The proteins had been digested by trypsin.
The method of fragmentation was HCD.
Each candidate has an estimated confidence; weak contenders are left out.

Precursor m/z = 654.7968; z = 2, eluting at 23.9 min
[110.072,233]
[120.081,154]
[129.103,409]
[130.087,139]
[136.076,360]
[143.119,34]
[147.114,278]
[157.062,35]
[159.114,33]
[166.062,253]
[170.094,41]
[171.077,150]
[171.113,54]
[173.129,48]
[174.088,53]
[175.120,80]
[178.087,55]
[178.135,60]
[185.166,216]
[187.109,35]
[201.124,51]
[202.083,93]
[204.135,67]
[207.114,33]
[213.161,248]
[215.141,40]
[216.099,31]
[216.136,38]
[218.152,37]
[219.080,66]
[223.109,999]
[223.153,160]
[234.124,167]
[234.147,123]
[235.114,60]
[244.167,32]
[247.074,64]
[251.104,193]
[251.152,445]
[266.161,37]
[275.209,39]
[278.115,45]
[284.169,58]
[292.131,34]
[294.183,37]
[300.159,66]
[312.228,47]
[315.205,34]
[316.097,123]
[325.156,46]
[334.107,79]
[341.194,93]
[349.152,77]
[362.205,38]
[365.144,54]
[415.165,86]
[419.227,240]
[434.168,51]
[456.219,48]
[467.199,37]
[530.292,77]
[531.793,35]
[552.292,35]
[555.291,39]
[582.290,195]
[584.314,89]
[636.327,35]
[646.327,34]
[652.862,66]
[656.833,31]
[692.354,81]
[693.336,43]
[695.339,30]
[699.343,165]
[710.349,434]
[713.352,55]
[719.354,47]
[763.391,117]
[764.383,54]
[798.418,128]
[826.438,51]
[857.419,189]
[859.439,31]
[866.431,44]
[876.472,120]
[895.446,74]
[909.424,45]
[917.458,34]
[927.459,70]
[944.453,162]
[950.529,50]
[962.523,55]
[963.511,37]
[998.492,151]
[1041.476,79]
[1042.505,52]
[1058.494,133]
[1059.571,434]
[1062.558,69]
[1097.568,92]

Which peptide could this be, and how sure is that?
{"SYNSFGAYGQSK": "confident"}

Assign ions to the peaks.
mz,ion
120.08,F immonium
129.10,y1-H2O
130.09,y1-NH3
136.08,Y immonium
147.11,y1
216.14,y2-H2O
223.11,a2
234.15,y2
251.10,b2
292.13,internal SFG
349.15,internal NSF
362.21,y3
365.14,b3
419.23,y4
434.17,b4-H2O
582.29,y5
710.35,y7
857.42,y8
944.45,y9
1041.48,y10-NH3
1058.49,y10

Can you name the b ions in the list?
b2 and b3.

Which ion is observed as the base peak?
Peak at m/z 223.109, assigned a2: the first 2 residues (SY), charge 1+, minus CO.

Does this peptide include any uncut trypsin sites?
Zero missed sites.

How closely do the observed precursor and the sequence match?
Referenced to the computed m/z of 654.7964, the error is +0.6 ppm.